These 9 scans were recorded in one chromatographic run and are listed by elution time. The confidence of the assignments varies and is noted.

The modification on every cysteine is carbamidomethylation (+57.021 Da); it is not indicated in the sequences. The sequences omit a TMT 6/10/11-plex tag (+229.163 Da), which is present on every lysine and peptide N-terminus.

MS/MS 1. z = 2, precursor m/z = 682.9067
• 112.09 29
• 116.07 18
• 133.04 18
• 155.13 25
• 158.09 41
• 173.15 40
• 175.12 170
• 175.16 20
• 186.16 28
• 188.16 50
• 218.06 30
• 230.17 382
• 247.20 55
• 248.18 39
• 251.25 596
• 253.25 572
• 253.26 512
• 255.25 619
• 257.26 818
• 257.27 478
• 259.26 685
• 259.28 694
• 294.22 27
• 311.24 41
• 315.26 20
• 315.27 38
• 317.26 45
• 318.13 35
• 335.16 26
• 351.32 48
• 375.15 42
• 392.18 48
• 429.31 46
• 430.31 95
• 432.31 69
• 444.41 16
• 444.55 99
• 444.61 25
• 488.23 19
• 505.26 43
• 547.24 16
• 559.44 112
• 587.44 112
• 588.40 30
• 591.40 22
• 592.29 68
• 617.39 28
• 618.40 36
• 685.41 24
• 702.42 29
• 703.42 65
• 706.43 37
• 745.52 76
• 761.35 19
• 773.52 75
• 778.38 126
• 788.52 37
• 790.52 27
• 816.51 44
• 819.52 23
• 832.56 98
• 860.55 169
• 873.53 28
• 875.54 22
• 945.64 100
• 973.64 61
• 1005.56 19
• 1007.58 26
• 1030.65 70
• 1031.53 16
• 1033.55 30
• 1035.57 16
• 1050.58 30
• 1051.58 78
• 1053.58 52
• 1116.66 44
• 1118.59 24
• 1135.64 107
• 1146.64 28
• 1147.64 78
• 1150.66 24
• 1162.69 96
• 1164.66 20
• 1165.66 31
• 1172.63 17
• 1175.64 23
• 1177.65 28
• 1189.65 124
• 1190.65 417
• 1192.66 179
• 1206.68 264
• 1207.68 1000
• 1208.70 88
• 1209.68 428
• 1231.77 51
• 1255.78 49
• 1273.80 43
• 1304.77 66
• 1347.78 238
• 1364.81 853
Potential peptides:
- KWSLGCR, good, 90%
Precursor neutral mass: 1363.799 Da
Labelled peaks:
| m/z | ion |
|---|---|
| 112.09 | Imm-R-17 |
| 133.04 | Imm-C(cam) |
| 158.09 | y1-17 |
| 175.12 | y1 |
| 230.17 | intact tag |
| 318.13 | y2-17 |
| 335.16 | y2 |
| 375.15 | y3-17 |
| 392.18 | y3 |
| 488.23 | y4-17 |
| 505.26 | y4 |
| 559.44 | a1 |
| 587.44 | b1 |
| 592.29 | y5 |
| 745.52 | a2 |
| 761.35 | y6-17 |
| 773.52 | b2 |
| 778.38 | y6 |
| 832.56 | a3 |
| 860.55 | b3 |
| 945.64 | a4 |
| 973.64 | b4 |
| 1030.65 | b5 |
| 1364.81 | precursor |

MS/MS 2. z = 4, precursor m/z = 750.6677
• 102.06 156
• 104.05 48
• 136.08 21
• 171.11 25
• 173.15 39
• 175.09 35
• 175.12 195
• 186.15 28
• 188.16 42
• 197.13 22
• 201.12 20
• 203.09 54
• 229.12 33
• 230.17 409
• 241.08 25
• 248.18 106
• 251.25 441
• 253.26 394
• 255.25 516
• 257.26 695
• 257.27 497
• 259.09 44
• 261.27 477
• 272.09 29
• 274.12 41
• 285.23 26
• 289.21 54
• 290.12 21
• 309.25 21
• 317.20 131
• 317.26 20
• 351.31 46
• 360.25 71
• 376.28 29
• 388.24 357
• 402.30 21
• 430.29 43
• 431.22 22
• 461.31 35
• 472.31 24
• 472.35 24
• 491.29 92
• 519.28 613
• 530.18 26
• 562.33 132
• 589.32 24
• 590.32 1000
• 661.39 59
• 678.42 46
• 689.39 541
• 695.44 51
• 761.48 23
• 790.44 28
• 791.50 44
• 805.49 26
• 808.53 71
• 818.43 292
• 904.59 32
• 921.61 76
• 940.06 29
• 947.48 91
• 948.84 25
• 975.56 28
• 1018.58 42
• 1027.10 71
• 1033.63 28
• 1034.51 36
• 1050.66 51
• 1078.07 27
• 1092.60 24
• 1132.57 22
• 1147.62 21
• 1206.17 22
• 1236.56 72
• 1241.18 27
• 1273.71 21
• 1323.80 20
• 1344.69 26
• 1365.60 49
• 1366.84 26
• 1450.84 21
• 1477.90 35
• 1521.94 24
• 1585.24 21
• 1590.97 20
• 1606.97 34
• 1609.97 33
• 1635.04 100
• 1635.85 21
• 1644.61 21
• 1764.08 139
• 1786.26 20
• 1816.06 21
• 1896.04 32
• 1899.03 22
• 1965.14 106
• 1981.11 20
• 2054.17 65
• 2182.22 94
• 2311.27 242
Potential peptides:
- SAMAVEESSDEINKEILYKR, firm, 99%
Precursor neutral mass: 2998.642 Da
Labelled peaks:
| m/z | ion |
|---|---|
| 102.06 | Imm-E |
| 104.05 | Imm-M |
| 136.08 | Imm-Y |
| 171.11 | int AV |
| 175.09 | int AM-28 |
| 175.12 | y1 |
| 201.12 | int VE-28 |
| 203.09 | int AM |
| 229.12 | int VE |
| 230.17 | intact tag |
| 241.08 | int EE-18 |
| 259.09 | int EE |
| 274.12 | int AMA |
| 289.21 | a1 |
| 317.20 | b1 |
| 360.25 | a2 |
| 388.24 | b2 |
| 461.31 | y5^2 |
| 472.31 | int NK |
| 491.29 | a3 |
| 519.28 | b3 |
| 562.33 | a4 |
| 590.32 | b4 |
| 661.39 | a5 |
| 678.42 | y3-17 |
| 689.39 | b5 |
| 695.44 | y3 |
| 761.48 | y8^2 |
| 790.44 | a6 |
| 791.50 | y4-17 |
| 808.53 | y4 |
| 818.43 | b6 |
| 904.59 | y5-17 |
| 921.61 | y5 |
| 940.06 | y11^2 |
| 947.48 | b7 |
| 1018.58 | y13-17^2 |
| 1027.10 | y13^2 |
| 1033.63 | y6-17 |
| 1034.51 | b8 |
| 1050.66 | y6 |
| 1147.62 | y15-17^2 |
| 1236.56 | b10 |
| 1241.18 | y17^2 |
| 1365.60 | b11 |
| 1635.04 | y9 |
| 1764.08 | y10 |
| 2182.22 | y14 |
| 2311.27 | y15 |

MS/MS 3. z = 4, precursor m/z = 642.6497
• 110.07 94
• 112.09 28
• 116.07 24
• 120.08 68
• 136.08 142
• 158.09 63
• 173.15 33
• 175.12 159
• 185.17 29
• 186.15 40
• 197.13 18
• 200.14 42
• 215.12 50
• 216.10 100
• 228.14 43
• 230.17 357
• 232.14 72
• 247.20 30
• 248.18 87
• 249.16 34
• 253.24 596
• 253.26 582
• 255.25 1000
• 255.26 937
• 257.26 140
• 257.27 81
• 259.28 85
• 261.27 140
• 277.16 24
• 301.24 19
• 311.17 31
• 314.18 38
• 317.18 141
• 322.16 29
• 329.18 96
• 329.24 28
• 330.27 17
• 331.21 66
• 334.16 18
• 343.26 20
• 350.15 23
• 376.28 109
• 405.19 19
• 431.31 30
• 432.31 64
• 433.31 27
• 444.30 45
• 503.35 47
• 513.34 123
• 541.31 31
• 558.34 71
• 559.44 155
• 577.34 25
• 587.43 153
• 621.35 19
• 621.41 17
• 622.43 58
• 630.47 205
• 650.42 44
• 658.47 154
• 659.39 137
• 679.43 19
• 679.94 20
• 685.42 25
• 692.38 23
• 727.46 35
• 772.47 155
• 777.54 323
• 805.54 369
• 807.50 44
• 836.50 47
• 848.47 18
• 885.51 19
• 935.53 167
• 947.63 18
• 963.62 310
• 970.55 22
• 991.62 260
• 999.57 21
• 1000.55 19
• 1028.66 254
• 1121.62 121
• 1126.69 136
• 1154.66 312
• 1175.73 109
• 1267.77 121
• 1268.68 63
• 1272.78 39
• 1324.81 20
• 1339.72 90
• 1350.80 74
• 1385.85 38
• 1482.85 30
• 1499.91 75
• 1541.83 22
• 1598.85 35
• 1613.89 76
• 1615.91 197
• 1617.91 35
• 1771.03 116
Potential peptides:
- VLNKDFPLNLTEVIHK, good, 90%
Precursor neutral mass: 2566.570 Da
Labelled peaks:
| m/z | ion |
|---|---|
| 110.07 | Imm-H |
| 120.08 | Imm-F |
| 230.17 | intact tag |
| 301.24 | a1 |
| 329.24 | b1 |
| 376.28 | y1 |
| 513.34 | y2 |
| 1028.66 | b5 |
| 1175.73 | b6 |
| 1272.78 | b7 |
| 1385.85 | b8 |
| 1499.91 | b9 |

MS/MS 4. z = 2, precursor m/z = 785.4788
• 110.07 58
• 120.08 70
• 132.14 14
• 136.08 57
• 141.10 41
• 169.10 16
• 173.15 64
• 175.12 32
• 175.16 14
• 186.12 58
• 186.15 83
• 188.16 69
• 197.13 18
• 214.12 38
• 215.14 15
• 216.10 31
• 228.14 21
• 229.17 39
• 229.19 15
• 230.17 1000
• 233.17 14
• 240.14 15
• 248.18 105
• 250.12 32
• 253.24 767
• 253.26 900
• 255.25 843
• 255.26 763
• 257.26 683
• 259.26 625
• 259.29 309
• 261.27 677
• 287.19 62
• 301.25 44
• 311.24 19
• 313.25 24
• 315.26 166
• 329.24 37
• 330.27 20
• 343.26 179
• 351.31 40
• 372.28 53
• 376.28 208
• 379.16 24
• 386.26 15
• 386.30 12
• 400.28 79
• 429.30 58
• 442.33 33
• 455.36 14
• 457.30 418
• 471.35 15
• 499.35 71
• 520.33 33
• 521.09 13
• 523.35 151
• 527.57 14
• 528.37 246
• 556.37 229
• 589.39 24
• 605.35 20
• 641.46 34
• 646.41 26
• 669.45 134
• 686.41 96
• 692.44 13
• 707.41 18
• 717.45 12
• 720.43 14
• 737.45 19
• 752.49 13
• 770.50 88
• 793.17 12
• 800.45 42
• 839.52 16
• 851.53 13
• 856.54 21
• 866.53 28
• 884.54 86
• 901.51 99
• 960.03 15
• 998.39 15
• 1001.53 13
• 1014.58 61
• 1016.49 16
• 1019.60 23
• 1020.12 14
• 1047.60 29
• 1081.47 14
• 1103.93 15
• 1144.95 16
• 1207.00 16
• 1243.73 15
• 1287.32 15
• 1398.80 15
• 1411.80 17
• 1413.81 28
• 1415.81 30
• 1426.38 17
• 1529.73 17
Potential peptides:
- LNVLTNYFK, firm, 99%
Precursor neutral mass: 1568.943 Da
Labelled peaks:
| m/z | ion |
|---|---|
| 120.08 | Imm-F |
| 136.08 | Imm-Y |
| 230.17 | intact tag |
| 315.26 | a1 |
| 343.26 | b1 |
| 376.28 | y1 |
| 379.16 | int TNY |
| 429.30 | a2 |
| 457.30 | b2 |
| 523.35 | y2 |
| 528.37 | a3 |
| 556.37 | b3 |
| 605.35 | y8-18^2 |
| 641.46 | a4 |
| 669.45 | b4 |
| 686.41 | y3 |
| 752.49 | b5-18 |
| 770.50 | b5 |
| 800.45 | y4 |
| 866.53 | b6-18 |
| 884.54 | b6 |
| 901.51 | y5 |
| 1014.58 | y6 |
| 1047.60 | b7 |

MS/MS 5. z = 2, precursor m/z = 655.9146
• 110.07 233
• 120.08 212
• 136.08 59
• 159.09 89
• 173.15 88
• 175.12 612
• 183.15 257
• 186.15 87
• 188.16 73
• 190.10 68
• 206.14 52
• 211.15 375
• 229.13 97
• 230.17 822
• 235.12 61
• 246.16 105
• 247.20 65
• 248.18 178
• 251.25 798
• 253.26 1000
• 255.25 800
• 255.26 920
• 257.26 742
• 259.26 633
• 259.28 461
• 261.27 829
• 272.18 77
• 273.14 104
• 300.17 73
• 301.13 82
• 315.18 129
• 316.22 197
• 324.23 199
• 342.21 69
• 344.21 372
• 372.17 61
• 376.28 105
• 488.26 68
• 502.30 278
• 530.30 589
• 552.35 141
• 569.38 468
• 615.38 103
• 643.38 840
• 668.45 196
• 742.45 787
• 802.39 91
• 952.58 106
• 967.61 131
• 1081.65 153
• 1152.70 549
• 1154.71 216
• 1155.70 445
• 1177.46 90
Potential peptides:
- NWLVPLLAR, firm, 99%
Precursor neutral mass: 1309.815 Da
Labelled peaks:
| m/z | ion |
|---|---|
| 159.09 | Imm-W |
| 175.12 | y1 |
| 229.13 | y2-17 |
| 230.17 | intact tag |
| 246.16 | y2 |
| 316.22 | a1 |
| 324.23 | int PLL |
| 342.21 | y3-17 |
| 344.21 | b1 |
| 502.30 | a2 |
| 530.30 | b2 |
| 552.35 | y5-17 |
| 569.38 | y5 |
| 615.38 | a3 |
| 643.38 | b3 |
| 668.45 | y6 |
| 742.45 | b4 |
| 952.58 | b6 |
| 967.61 | y8 |

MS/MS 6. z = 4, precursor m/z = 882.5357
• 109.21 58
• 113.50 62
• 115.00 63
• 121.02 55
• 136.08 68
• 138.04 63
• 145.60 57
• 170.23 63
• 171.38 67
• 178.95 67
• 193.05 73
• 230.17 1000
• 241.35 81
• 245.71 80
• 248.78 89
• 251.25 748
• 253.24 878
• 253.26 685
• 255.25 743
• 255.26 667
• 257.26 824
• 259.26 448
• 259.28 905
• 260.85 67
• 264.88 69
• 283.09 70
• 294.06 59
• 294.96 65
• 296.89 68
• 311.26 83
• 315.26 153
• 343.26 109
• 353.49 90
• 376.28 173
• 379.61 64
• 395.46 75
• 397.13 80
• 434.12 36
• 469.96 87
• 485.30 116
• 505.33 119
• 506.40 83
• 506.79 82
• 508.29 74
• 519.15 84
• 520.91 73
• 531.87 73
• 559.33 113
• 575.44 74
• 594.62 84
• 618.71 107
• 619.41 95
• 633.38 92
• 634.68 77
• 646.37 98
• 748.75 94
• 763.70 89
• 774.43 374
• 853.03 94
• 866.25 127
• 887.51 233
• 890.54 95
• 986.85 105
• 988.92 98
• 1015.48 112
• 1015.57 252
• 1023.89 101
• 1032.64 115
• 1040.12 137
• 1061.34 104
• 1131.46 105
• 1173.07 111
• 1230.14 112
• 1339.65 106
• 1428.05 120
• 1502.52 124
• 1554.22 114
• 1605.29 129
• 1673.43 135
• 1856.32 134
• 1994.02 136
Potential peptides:
- ISESQIQLLEKVQNLIQNKQEK, good, 90%
Precursor neutral mass: 3526.114 Da
Labelled peaks:
| m/z | ion |
|---|---|
| 230.17 | intact tag |
| 315.26 | a1 |
| 343.26 | b1 |
| 376.28 | y1 |
| 505.33 | y2 |
| 559.33 | b3 |
| 633.38 | y3 |
| 646.37 | b4 |
| 774.43 | b5 |
| 887.51 | b6 |
| 1015.57 | b7 |

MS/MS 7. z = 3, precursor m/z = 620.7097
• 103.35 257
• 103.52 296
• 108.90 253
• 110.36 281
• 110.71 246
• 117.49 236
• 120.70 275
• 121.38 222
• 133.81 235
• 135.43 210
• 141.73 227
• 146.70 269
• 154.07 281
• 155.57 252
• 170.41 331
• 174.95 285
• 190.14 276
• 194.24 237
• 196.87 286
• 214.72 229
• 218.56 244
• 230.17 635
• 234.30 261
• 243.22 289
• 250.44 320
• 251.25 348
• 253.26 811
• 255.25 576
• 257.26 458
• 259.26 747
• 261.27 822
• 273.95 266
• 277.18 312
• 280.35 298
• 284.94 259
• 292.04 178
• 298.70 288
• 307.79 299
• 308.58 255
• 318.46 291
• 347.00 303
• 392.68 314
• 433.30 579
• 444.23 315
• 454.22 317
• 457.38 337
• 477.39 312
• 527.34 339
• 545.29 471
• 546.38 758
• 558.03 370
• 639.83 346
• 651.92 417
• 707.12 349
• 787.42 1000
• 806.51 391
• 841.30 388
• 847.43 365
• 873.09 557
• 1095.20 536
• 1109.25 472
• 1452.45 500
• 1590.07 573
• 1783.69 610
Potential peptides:
- SGGNLEIMGLLLGK, good, 90%
Precursor neutral mass: 1859.107 Da
Labelled peaks:
| m/z | ion |
|---|---|
| 230.17 | intact tag |
| 433.30 | y2 |
| 545.29 | b4 |
| 546.38 | y3 |
| 787.42 | b6 |

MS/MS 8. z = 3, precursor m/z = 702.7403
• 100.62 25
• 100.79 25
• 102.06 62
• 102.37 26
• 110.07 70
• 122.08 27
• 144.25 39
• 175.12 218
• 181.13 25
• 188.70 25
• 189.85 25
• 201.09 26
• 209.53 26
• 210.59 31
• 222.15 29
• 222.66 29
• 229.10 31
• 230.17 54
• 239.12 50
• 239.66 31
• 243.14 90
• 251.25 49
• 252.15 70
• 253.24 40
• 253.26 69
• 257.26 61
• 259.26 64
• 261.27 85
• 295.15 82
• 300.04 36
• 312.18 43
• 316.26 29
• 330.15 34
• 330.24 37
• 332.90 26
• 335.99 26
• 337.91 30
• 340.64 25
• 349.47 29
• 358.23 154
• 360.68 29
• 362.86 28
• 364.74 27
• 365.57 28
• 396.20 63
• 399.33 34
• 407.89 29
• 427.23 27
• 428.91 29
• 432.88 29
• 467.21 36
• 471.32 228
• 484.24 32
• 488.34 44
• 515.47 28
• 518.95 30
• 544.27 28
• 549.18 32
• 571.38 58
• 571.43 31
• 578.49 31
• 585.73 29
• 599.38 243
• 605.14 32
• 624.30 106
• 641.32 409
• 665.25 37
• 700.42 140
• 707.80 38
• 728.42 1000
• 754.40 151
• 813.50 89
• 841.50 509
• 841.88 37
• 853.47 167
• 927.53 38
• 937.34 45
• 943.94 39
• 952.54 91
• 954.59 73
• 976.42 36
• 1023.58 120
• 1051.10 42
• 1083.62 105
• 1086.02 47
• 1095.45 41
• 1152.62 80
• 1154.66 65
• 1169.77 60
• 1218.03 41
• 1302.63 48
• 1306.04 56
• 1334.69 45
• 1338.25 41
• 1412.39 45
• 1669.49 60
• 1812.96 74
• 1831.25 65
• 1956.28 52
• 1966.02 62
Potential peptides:
- QIQELIEAVVLPMTHR, firm, 99%
Precursor neutral mass: 2105.199 Da
Labelled peaks:
| m/z | ion |
|---|---|
| 102.06 | Imm-E |
| 110.07 | Imm-H |
| 175.12 | y1 |
| 201.09 | int EA |
| 229.10 | int PM |
| 230.17 | intact tag |
| 239.12 | int TH |
| 243.14 | int EL |
| 295.15 | y2-17 |
| 312.18 | y2 |
| 330.15 | int PMT |
| 330.24 | a1 |
| 358.23 | b1 |
| 396.20 | y3-17 |
| 467.21 | int PMTH |
| 471.32 | b2 |
| 544.27 | y4 |
| 571.38 | a3 |
| 599.38 | b3 |
| 624.30 | y5-17 |
| 641.32 | y5 |
| 700.42 | a4 |
| 728.42 | b4 |
| 754.40 | y6 |
| 813.50 | a5 |
| 841.50 | b5 |
| 853.47 | y7 |
| 952.54 | y8 |
| 954.59 | b6 |
| 1023.58 | y9 |
| 1083.62 | b7 |
| 1152.62 | y10 |
| 1154.66 | b8 |

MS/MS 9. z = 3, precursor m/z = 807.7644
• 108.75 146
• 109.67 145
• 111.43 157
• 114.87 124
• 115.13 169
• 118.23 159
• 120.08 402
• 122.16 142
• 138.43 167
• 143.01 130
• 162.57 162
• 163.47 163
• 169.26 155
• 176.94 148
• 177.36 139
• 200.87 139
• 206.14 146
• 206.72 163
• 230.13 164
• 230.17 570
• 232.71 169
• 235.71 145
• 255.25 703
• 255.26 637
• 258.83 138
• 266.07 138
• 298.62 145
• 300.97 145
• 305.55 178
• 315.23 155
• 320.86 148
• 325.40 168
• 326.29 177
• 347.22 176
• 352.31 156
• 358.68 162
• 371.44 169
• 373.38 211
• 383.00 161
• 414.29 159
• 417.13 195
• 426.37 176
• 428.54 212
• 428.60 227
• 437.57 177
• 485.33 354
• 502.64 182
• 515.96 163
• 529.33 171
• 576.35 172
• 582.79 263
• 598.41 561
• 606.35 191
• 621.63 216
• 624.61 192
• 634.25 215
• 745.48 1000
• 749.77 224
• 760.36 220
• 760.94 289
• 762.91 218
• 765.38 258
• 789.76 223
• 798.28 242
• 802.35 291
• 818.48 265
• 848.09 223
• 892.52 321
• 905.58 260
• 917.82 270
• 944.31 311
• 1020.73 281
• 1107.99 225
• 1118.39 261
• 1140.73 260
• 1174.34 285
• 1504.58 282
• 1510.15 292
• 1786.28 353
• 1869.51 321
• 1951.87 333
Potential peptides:
- ALALFM[Oxidation]MEFSQAIM[Oxidation]AEK, tentative, 45%
- ALALFM[Oxidation]M[Oxidation]EFSQAIMAEK, tentative, 40%
These differ only in where the modification sits.
Precursor neutral mass: 2420.271 Da
Labelled peaks (best match):
| m/z | ion |
|---|---|
| 120.08 | Imm-F |
| 230.17 | intact tag |
| 414.29 | b2 |
| 485.33 | b3 |
| 576.35 | y3 |
| 598.41 | b4 |
| 745.48 | b5 |
| 765.38 | y11^2 |
| 892.52 | b6 |

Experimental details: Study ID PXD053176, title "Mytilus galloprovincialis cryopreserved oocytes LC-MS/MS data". The analysed material came from Mytilus galloprovincialis. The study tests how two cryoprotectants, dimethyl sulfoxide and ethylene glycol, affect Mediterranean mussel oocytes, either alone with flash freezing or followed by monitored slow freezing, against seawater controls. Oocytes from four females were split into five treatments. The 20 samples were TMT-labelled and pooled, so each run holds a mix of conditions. The proteins were cleaved with trypsin. Acquisition instrument: LTQ Orbitrap Elite.